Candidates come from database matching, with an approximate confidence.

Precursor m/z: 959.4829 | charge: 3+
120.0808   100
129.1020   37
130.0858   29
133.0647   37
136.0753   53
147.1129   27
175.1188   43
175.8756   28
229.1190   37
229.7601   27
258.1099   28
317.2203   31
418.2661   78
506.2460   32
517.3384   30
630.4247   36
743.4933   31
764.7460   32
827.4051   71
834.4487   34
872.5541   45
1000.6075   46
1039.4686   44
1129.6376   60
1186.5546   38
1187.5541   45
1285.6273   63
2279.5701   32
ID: YAAIHAEAPDFVEM(+15.99)SVEQEILVTGIK (confident)
Calculated monoisotopic mass: 2875.4314 Da; Error: -1.6 ppm; Cleavages seen: 13 of 25; Specificity: one end was not made by the enzyme
Assignments: 147.1129 y1 +K | 317.2203 y3 +GI | 418.2661 y4 +T | 517.3384 y5 +V | 630.4247 y6 +L | 743.4933 y7 +I | 872.5541 y8 +E | 1000.6075 y9 +Q | 1129.6376 y10 +E | 827.4051 b8 | 1039.4686 b10 +PD | 1186.5546 b11 +F | 1285.6273 b12 +V | 129.1020 y1-H2O | 130.0858 y1-NH3 | 229.1190 int VE | 258.1099 int EQ | 120.0808 imm(F) | 136.0753 imm(Y) | 1187.5541 b11 iso1

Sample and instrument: Enzyme used for proteolysis: trypsin. Data acquired on Q Exactive HF.